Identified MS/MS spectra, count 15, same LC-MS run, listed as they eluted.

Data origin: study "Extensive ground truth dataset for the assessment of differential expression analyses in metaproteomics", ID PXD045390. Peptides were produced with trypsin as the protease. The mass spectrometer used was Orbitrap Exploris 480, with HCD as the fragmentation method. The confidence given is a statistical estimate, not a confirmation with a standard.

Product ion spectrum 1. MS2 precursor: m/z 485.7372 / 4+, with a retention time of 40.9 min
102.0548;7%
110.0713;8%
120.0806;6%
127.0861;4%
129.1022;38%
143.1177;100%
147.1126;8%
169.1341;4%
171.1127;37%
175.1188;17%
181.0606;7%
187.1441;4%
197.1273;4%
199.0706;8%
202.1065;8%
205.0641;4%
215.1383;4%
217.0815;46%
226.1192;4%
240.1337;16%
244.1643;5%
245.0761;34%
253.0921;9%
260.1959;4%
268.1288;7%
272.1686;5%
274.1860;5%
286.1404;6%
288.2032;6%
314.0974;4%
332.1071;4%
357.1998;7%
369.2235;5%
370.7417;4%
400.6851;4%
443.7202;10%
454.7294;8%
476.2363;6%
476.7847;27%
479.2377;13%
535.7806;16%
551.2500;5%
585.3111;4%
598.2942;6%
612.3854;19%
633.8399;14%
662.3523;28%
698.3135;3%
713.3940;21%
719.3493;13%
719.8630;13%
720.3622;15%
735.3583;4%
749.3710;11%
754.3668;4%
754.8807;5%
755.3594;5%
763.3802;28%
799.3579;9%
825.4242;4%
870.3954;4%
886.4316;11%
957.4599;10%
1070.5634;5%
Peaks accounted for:
  175.1188 y1 +R
  749.3710 y6
  886.4316 y7 +H
  443.7202 y7^2
  957.4599 y8 +A
  479.2377 y8^2
  1070.5634 y9 +L
  535.7806 y9^2
  585.3111 y10^2 +V
  633.8399 y11^2 +P
  662.3523 y12^2 +G
  719.8630 y13^2 +D
  763.3802 y14^2 +S
  171.1127 b2 +AV
  286.1404 b3 +D
  754.3668 y14-H2O^2
  268.1288 b3-H2O
  143.1177 a2
  169.1341 int. PV-CO
  197.1273 int. PV
  199.0706 int. ES-H2O
  217.0815 int. ES
  245.0761 int. DE
  314.0974 int. DES-H2O
  332.1071 int. DES
  102.0548 E immonium
  110.0713 H immonium
  720.3622 y13^2 13C
Rank 1: AVDESDGPVLAHC(cam)QTGKR (high)
Bonds covered: 12 of 17
Stretches of unproven order: A1-V2, C13-K17

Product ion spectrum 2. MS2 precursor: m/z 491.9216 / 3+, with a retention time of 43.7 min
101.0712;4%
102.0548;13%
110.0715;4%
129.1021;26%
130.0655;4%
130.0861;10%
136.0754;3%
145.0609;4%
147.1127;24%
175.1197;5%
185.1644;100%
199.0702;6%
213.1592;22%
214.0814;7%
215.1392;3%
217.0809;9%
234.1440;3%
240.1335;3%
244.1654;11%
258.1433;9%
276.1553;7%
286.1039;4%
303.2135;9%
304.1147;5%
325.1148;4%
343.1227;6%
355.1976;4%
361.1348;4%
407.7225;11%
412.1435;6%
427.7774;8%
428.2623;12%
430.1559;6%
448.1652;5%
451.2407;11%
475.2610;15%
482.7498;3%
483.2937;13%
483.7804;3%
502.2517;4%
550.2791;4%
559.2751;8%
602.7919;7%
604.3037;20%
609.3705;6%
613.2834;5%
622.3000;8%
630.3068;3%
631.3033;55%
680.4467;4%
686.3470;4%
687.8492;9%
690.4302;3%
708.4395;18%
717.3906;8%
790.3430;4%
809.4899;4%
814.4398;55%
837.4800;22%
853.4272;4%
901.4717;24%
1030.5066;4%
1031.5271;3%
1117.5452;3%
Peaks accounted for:
  147.1127 y1 +K
  303.2135 y2 +R
  475.2610 y4 +GD
  604.3037 y5 +E
  717.3906 y6 +I
  814.4398 y7 +P
  407.7225 y7^2
  901.4717 y8 +S
  451.2407 y8^2
  1030.5066 y9 +E
  1117.5452 y10 +S
  559.2751 y10^2
  602.7919 y11^2 +S
  631.3033 y12^2 +G
  687.8492 y13^2 +I
  213.1592 b2 +VI
  129.1021 y1-H2O
  130.0861 y1-NH3
  622.3000 y12-H2O^2
  185.1644 a2
  145.0609 int. GS
  199.0702 int. SE-H2O
  217.0809 int. SE
  240.1335 int. IGS-H2O
  258.1433 int. IGS
  286.1039 int. SSE-H2O
  304.1147 int. SSE
  361.1348 int. GSSE
  102.0548 E immonium
Rank 1: VIGSSESPIEGDRK (high)
Bonds covered: 12 of 13
Stretches of unproven order: G11-D12

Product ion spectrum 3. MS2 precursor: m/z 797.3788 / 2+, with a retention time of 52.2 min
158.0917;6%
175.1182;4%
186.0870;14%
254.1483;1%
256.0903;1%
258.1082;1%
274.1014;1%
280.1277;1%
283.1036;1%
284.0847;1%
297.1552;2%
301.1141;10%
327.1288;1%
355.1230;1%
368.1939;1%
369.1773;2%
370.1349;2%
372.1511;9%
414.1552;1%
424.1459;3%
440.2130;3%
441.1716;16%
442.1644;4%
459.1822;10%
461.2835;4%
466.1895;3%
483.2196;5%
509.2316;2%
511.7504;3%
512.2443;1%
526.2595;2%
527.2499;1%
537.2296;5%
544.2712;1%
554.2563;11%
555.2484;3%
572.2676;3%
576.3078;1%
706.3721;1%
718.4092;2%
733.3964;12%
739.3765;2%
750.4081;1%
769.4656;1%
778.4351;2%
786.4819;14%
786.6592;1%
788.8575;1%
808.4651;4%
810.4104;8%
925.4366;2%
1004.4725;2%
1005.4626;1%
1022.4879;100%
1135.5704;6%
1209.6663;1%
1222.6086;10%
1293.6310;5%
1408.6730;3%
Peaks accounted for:
  175.1182 y1 +R
  461.2835 y4 +ASK
  576.3078 y5 +D
  739.3765 y6 +Y
  810.4104 y7 +A
  925.4366 y8 +D
  1022.4879 y9 +P
  511.7504 y9^2
  1135.5704 y10 +I
  1222.6086 y11 +S
  1293.6310 y12 +A
  1408.6730 y13 +D
  186.0870 b2 +NA
  301.1141 b3 +D
  372.1511 b4 +A
  459.1822 b5 +S
  572.2676 b6 +I
  1004.4725 y9-H2O
  1005.4626 y9-NH3
  283.1036 b3-H2O
  284.0847 b3-NH3
  355.1230 b4-NH3
  441.1716 b5-H2O
  554.2563 b6-H2O
  555.2484 b6-NH3
  158.0917 a2
  544.2712 a6
  788.8575 parent-NH3^2
  256.0903 int. DAS-H2O
  258.1082 int. ADA
  274.1014 int. DAS
Rank 1: NADASIPDAYDASKR (high)
Bonds covered: 11 of 14
Stretches of unproven order: N1-A2, A12-K14

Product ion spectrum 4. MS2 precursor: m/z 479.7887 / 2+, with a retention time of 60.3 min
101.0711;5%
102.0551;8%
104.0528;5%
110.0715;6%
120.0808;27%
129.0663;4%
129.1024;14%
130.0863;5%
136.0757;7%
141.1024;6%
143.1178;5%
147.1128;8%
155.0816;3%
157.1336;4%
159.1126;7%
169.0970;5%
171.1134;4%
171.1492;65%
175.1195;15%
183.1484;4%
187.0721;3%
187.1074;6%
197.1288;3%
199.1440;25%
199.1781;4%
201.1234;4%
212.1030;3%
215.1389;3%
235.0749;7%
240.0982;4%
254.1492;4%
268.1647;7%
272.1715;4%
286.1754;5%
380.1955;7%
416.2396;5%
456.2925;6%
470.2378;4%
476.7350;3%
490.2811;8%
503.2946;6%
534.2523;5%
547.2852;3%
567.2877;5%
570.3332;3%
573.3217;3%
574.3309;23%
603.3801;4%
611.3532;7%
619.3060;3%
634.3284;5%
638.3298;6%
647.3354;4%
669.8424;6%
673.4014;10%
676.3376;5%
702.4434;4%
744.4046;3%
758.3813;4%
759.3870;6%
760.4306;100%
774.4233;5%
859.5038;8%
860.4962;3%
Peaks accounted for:
  175.1195 y1 +R
  503.2946 y4 +NLT
  574.3309 y5 +A
  673.4014 y6 +V
  760.4306 y7 +S
  859.5038 y8 +V
  199.1440 b2 +VV
  286.1754 b3 +S
  570.3332 b6 +VAN
  268.1647 b3-H2O
  171.1492 a2
  143.1178 int. VA-CO
  159.1126 int. VS-CO
  169.0970 int. VS-H2O
  171.1134 int. VA
  187.1074 int. VS
  197.1288 int. LT-H2O
  215.1389 int. LT
Rank 1: VVSVANLTR (high)
Bonds covered: 7 of 8
Stretches of unproven order: L7-T8

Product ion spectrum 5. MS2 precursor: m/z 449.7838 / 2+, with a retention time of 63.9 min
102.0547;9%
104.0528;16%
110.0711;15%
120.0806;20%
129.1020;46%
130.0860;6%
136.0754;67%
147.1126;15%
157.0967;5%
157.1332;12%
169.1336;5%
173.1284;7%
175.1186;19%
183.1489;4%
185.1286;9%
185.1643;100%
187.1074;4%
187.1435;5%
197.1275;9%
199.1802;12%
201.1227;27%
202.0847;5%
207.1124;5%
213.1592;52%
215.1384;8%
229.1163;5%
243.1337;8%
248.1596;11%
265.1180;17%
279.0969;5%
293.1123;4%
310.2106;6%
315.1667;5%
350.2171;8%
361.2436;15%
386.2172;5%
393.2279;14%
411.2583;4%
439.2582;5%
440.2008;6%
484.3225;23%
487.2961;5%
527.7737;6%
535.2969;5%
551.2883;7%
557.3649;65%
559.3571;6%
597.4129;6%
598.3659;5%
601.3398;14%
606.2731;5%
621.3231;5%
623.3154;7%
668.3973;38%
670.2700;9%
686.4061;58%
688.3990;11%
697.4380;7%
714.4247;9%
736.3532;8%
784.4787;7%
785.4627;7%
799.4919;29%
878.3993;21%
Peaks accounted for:
  147.1126 y1 +K
  248.1596 y2 +T
  361.2436 y3 +L
  557.3649 y5 +PV
  686.4061 y6 +E
  799.4919 y7 +L
  213.1592 b2 +VL
  439.2582 b4 +EP
  129.1020 y1-H2O
  130.0860 y1-NH3
  668.3973 y6-H2O
  185.1643 a2
  411.2583 a4
  169.1336 int. PV-CO
  187.1435 int. LT-CO
  197.1275 int. PV
  215.1384 int. LT
  243.1337 int. LE
  310.2106 int. PVL
  102.0547 E immonium
Rank 1: VLEPVLTK (high)
Bonds covered: 7 of 7
Stretches of unproven order: none

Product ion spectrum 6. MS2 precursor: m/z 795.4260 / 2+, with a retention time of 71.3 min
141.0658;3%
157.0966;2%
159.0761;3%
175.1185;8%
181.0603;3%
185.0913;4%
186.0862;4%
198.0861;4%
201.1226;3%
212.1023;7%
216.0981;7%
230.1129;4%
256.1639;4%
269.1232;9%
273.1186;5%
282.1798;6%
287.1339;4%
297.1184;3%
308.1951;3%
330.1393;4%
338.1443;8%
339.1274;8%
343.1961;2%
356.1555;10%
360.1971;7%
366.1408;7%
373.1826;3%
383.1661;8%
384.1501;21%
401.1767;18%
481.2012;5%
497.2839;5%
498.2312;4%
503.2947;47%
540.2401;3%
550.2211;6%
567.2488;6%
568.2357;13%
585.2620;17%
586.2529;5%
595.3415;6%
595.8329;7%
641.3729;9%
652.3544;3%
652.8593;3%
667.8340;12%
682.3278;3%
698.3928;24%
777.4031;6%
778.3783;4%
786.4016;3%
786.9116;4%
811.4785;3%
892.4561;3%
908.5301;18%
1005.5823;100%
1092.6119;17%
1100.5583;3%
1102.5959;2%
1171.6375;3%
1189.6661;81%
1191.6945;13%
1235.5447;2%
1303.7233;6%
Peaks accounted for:
  175.1185 y1 +R
  360.1971 y3 +GQ
  641.3729 y6 +PAL
  698.3928 y7 +G
  811.4785 y8 +I
  908.5301 y9 +P
  1005.5823 y10 +P
  503.2947 y10^2
  1092.6119 y11 +S
  1189.6661 y12 +P
  595.3415 y12^2
  1303.7233 y13 +N
  652.3544 y13^2
  216.0981 b3 +AGS
  287.1339 b4 +A
  401.1767 b5 +N
  498.2312 b6 +P
  585.2620 b7 +S
  892.4561 b10 +PPI
  198.0861 b3-H2O
  269.1232 b4-H2O
  383.1661 b5-H2O
  384.1501 b5-NH3
  481.2012 b6-NH3
  567.2488 b7-H2O
  568.2357 b7-NH3
  373.1826 a5
  786.9116 parent-NH3^2
  141.0658 int. SA-H2O
  157.0966 int. PS-CO
  159.0761 int. SA
  185.0913 int. PS
  186.0862 int. AN
  212.1023 int. NP
  273.1186 int. SAN
  282.1798 int. PAL
  308.1951 int. PPI
  330.1393 int. GSAN
  652.8593 y13^2 13C
Rank 1: AGSANPSPPIGPALGQR (high)
Bonds covered: 11 of 16
Stretches of unproven order: A1-S3, P12-L14, G15-Q16

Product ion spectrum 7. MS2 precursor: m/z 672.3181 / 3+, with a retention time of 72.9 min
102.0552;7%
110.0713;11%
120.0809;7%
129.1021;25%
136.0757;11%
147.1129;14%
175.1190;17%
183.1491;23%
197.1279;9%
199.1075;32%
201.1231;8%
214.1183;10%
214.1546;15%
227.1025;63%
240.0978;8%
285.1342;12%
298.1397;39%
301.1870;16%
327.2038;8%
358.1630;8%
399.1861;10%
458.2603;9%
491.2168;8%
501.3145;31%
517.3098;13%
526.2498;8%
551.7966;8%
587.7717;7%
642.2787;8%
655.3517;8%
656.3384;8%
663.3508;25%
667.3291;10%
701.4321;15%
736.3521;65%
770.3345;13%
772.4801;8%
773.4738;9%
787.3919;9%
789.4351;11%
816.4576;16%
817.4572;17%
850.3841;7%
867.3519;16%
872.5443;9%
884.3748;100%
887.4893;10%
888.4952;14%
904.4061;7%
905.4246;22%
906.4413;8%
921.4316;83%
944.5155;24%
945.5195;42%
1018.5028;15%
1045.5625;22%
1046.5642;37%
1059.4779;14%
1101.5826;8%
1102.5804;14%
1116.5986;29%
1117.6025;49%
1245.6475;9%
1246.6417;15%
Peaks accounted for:
  147.1129 y1 +K
  736.3521 y6
  921.4316 y8 +GQ
  770.3345 b6
  884.3748 b7 +N
  491.2168 b8^2 +P
  129.1021 y1-H2O
  904.4061 y8-NH3
  867.3519 b7-NH3
  102.0552 E immonium
  120.0809 F immonium
  136.0757 Y immonium
Rank 1: KFYSDENPIGQPSFEEK (fairly high)
Bonds covered: 6 of 16
Stretches of unproven order: K1-E6, G10-Q11, P12-E16

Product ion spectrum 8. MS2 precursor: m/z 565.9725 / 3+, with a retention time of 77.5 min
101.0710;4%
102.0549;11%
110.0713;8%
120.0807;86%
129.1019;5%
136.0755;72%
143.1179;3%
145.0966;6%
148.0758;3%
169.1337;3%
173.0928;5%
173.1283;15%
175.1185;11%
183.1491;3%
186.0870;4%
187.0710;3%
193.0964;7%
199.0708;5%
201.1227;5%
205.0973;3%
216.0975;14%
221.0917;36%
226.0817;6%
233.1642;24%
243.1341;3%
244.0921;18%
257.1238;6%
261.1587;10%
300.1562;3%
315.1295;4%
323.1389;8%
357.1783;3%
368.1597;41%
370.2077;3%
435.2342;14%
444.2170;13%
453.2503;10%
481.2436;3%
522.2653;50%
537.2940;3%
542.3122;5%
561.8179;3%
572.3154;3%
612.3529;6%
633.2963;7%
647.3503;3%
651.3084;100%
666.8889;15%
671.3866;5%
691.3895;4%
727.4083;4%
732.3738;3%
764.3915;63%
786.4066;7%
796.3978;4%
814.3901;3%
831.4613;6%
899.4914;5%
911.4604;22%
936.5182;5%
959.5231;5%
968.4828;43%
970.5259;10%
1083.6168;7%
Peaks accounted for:
  175.1185 y1 +R
  444.2170 y4 +PGD
  572.3154 y5 +K
  671.3866 y6 +V
  786.4066 y7 +D
  899.4914 y8 +L
  970.5259 y9 +A
  1083.6168 y10 +L
  542.3122 y10^2
  691.3895 y13^2 +GQI
  244.0921 b2 +NE
  315.1295 b3 +A
  226.0817 b2-H2O
  216.0975 a2
  101.0710 Q immonium
  102.0549 E immonium
Rank 1: NEAGQILALDVKPGDR (fairly high)
Bonds covered: 10 of 15
Stretches of unproven order: N1-E2, G4-I6, P13-D15
Likely co-fragmented peptide: YGFIESPYR/2 at m/z 566.28, with b2 221.0917, b3 368.1597, y3 435.2342, b4 481.2436, y4 522.2653, y5 651.3084, y6 764.3915, y7 911.4604, y8 968.4828

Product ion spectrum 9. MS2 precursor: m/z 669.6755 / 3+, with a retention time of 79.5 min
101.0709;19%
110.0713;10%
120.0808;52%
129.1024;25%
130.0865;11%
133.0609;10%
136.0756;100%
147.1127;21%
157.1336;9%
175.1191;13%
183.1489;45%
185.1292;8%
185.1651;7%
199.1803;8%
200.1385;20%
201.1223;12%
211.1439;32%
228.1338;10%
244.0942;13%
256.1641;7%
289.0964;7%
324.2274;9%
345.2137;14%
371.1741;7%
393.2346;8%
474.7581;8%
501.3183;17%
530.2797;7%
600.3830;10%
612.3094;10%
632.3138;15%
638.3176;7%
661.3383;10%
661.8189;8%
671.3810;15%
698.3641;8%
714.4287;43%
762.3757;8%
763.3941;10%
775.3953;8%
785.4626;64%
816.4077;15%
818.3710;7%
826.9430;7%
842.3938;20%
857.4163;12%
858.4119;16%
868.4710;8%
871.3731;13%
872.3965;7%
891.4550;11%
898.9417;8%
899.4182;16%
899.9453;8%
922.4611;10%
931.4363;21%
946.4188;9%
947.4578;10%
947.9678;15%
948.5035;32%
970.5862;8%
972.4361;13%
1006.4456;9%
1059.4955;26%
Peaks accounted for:
  147.1127 y1 +K
  345.2137 y3 +PT
  501.3183 y4 +R
  600.3830 y5 +V
  714.4287 y6 +N
  785.4626 y7 +A
  393.2346 y7^2
  474.7581 y8^2 +Y
  698.3641 y12^2
  762.3757 y13^2 +Q
  842.3938 y14^2 +C(cam)
  898.9417 y15^2 +I
  947.4578 y16^2 +P
  211.1439 b2 +LP
  324.2274 b3 +I
  612.3094 b5 +C(cam)Q
  816.4077 b7 +GF
  931.4363 b8 +D
  1059.4955 b9 +Q
  129.1024 y1-H2O
  130.0865 y1-NH3
  530.2797 y9-NH3^2
  661.3383 y11-NH3^2
  183.1489 a2
  244.0942 int. DQ
  289.0964 int. C(cam)Q
  371.1741 int. PIC(cam)
  101.0709 Q immonium
  120.0808 F immonium
  136.0756 Y immonium
  947.9678 y16^2 13C
Rank 1: LPIC(cam)QGFDQYANVRPTK (high)
Bonds covered: 14 of 16
Stretches of unproven order: G6-F7, P15-T16

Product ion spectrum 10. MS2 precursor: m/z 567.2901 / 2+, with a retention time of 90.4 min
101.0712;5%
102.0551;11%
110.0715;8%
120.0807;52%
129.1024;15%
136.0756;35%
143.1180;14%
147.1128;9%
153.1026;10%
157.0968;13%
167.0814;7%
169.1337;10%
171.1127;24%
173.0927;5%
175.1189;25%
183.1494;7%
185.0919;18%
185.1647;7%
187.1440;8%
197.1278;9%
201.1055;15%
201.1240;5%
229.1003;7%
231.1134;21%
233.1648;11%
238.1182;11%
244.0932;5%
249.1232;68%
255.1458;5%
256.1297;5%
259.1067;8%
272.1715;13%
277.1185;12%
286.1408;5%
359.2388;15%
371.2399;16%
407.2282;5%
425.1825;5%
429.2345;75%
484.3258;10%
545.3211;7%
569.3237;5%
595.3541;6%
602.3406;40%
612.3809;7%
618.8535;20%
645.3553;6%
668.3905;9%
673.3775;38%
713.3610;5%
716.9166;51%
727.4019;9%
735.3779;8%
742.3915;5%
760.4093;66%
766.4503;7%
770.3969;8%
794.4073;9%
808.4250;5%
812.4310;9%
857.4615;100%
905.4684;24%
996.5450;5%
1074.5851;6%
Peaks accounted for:
  175.1189 y1 +R
  359.2388 y3 +AI
  545.3211 y4 +W
  602.3406 y5 +G
  673.3775 y6 +A
  760.4093 y7 +S
  857.4615 y8 +P
  429.2345 y8^2
  277.1185 b2 +EF
  742.3915 y7-H2O
  259.1067 b2-H2O
  102.0551 a1
  249.1232 a2
  157.0968 int. PS-CO
  167.0814 int. PS-H2O
  185.0919 int. PS
  238.1182 int. PSA-H2O
  256.1297 int. PSA
  120.0807 F immonium
Rank 1: EFPSAGWAIR (high)
Bonds covered: 7 of 9
Stretches of unproven order: E1-F2, A8-I9
Likely co-fragmented peptide: LFVHESVYDQLVPR/3 at m/z 567.97, with y2 272.1715, y3 371.2399, y4 484.3258, y5 612.3809, b6 713.3610, b7 812.4310

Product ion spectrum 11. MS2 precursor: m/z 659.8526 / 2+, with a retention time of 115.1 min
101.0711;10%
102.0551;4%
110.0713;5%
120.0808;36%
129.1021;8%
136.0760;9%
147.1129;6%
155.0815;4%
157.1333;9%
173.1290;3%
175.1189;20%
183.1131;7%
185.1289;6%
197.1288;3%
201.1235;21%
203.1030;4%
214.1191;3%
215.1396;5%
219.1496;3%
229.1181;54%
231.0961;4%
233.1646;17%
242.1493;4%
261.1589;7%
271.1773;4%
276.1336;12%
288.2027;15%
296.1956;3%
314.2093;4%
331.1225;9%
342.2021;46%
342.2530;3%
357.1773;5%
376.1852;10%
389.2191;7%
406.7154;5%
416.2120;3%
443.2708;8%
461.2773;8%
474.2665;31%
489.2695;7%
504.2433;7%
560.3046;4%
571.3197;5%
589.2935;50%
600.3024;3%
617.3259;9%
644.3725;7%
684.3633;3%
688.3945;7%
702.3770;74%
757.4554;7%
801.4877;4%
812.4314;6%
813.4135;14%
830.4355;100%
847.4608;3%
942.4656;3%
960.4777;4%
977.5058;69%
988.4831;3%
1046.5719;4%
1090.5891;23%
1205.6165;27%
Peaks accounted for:
  175.1189 y1 +R
  288.2027 y2 +I
  474.2665 y4 +GE
  589.2935 y5 +D
  702.3770 y6 +L
  830.4355 y7 +Q
  977.5058 y8 +F
  1090.5891 y9 +L
  1205.6165 y10 +D
  229.1181 b2 +ID
  342.2021 b3 +L
  489.2695 b4 +F
  617.3259 b5 +Q
  271.1773 y2-NH3
  684.3633 y6-H2O
  812.4314 y7-H2O
  813.4135 y7-NH3
  406.7154 y7-H2O^2
  960.4777 y8-NH3
  600.3024 b5-NH3
  201.1235 a2
  314.2093 a3
  461.2773 a4
  233.1646 int. LF-CO
  242.1493 int. QL
  261.1589 int. LF
  276.1336 int. FQ
  357.1773 int. QLD
  376.1852 int. DLF
  389.2191 int. LFQ
  504.2433 int. DLFQ
  101.0711 Q immonium
  102.0551 E immonium
  120.0808 F immonium
Rank 1: IDLFQLDGEIR (high)
Bonds covered: 9 of 10
Stretches of unproven order: G8-E9

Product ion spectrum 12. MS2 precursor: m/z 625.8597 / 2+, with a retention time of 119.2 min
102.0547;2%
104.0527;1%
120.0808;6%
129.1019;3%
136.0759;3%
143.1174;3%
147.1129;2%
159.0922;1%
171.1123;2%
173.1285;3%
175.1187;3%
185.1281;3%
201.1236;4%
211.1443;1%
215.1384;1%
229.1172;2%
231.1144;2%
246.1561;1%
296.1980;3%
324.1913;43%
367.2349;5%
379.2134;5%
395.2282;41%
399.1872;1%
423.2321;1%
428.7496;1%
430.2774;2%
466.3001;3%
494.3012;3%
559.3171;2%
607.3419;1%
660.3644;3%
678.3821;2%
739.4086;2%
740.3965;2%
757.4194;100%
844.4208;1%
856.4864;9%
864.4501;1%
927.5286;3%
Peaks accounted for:
  175.1187 y1 +R
  246.1561 y2 +A
  430.2774 y4 +AL
  559.3171 y5 +E
  660.3644 y6 +T
  757.4194 y7 +P
  379.2134 y7^2
  856.4864 y8 +V
  428.7496 y8^2
  927.5286 y9 +A
  324.1913 b3 +(pyro)-QVL
  395.2282 b4 +A
  494.3012 b5 +V
  739.4086 y7-H2O
  740.3965 y7-NH3
  296.1980 a3
  367.2349 a4
  466.3001 a5
  143.1174 int. AV-CO
  171.1123 int. AV
  185.1281 int. LA
  399.1872 int. PTEA
  102.0547 E immonium
Rank 1: (pyro)-QVLAVPTEALAR (high)
Bonds covered: 8 of 11
Stretches of unproven order: Q1-L3, A9-L10

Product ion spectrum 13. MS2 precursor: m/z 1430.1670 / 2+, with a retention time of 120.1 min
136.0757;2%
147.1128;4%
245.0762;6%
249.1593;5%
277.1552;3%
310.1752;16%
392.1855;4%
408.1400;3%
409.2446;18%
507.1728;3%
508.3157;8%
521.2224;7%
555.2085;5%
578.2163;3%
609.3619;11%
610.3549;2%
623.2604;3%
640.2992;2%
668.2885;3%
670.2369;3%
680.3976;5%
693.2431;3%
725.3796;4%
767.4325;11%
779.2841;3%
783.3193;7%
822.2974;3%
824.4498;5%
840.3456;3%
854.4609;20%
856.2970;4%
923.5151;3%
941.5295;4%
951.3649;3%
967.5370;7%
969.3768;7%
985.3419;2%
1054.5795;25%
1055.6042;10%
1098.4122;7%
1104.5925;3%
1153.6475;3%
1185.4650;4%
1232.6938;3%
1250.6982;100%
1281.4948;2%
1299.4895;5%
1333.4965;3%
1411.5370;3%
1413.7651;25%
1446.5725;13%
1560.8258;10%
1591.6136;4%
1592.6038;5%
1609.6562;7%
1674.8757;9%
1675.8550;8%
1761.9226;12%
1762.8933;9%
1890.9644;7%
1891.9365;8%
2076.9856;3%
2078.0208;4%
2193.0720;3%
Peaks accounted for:
  147.1128 y1 +K
  310.1752 y2 +Y
  409.2446 y3 +V
  508.3157 y4 +V
  609.3619 y5 +T
  680.3976 y6 +A
  767.4325 y7 +S
  854.4609 y8 +S
  967.5370 y9 +L
  1054.5795 y10 +S
  1153.6475 y11 +V
  1250.6982 y12 +P
  1413.7651 y13 +Y
  1560.8258 y14 +F
  1674.8757 y15 +N
  1761.9226 y16 +S
  1890.9644 y17 +E
  2076.9856 y19 +GE
  277.1552 b2 +IY
  392.1855 b3 +D
  521.2224 b4 +E
  668.2885 b5 +F
  783.3193 b6 +D
  840.3456 b7 +G
  969.3768 b8 +E
  1098.4122 b9 +E
  1185.4650 b10 +S
  1299.4895 b11 +N
  1446.5725 b12 +F
  1609.6562 b13 +Y
  1232.6938 y12-H2O
  951.3649 b8-H2O
  1281.4948 b11-H2O
  1591.6136 b13-H2O
  1592.6038 b13-NH3
  249.1593 a2
  640.2992 a5
  245.0762 int. DE
  408.1400 int. YDE
  507.1728 int. DEFD
  555.2085 int. YDEF
  136.0757 Y immonium
Rank 1: IYDEFDGEESNFYPVSLSSATVVYK (high)
Bonds covered: 23 of 24
Stretches of unproven order: I1-Y2

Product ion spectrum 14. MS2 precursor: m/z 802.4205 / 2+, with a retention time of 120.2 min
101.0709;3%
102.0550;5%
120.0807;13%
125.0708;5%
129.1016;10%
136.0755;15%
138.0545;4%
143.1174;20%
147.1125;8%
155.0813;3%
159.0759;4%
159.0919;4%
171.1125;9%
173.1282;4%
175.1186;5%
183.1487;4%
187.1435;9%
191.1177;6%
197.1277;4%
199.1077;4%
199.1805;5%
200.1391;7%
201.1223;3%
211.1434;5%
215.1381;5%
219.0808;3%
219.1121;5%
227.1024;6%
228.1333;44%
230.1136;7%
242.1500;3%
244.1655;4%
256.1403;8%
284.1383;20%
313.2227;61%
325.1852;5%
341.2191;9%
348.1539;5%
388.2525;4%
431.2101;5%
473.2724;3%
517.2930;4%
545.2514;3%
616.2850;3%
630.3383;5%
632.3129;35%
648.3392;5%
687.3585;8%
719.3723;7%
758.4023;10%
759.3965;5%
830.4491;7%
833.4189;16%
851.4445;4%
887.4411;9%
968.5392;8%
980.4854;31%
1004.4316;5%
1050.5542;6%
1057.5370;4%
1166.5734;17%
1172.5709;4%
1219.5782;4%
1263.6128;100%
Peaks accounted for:
  147.1125 y1 +K
  388.2525 y4 +AGI
  517.2930 y5 +E
  648.3392 y6 +M
  719.3723 y7 +A
  833.4189 y8 +N
  980.4854 y9 +F
  1166.5734 y10 +W
  1263.6128 y11 +P
  632.3129 y11^2
  171.1125 b2 +IG
  228.1333 b3 +G
  341.2191 b4 +I
  129.1016 y1-H2O
  630.3383 y6-H2O
  143.1174 a2
  200.1391 a3
  313.2227 a4
  183.1487 int. IP-CO
  211.1434 int. IP
  242.1500 int. AGI
  284.1383 int. PW
  325.1852 int. GGIP
  431.2101 int. PWF
  545.2514 int. PWFN
  616.2850 int. PWFNA
  102.0550 E immonium
  120.0807 F immonium
  159.0919 W immonium
Rank 1: IGGIPWFNAMEAGIK (high)
Bonds covered: 11 of 14
Stretches of unproven order: I1-G2, A12-I14

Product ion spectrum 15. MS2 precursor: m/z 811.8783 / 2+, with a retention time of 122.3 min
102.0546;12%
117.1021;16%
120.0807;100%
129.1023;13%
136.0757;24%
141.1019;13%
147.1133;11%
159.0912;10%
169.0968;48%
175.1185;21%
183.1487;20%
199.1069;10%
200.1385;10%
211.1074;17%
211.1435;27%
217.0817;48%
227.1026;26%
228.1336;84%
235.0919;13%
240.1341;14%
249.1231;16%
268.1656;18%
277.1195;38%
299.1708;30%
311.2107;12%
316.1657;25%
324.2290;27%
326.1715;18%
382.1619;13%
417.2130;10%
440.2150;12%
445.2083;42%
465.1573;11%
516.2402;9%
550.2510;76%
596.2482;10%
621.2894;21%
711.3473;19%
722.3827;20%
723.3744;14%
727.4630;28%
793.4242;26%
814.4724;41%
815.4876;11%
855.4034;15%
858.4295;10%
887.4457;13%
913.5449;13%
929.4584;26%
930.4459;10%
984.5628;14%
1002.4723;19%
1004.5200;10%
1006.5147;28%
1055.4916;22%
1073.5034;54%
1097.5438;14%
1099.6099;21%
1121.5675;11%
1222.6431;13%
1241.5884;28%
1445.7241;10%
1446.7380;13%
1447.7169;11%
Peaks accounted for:
  235.0919 y2 +ES
  382.1619 y3 +F
  550.2510 y5 +PA
  621.2894 y6 +A
  855.4034 b9
  1002.4723 b10 +F
  1073.5034 b11 +A
  1241.5884 b13 +PA
  217.0817 y2-H2O
  596.2482 b7-H2O
  1055.4916 b11-H2O
  240.1341 int. APA
  316.1657 int. FAP
  445.2083 int. PAFE
  102.0546 E immonium
  120.0807 F immonium
Rank 1: GSPPSGMLQFAPAFES (fairly high)
Bonds covered: 5 of 15
Stretches of unproven order: G1-Q9, P12-A13, E15-S16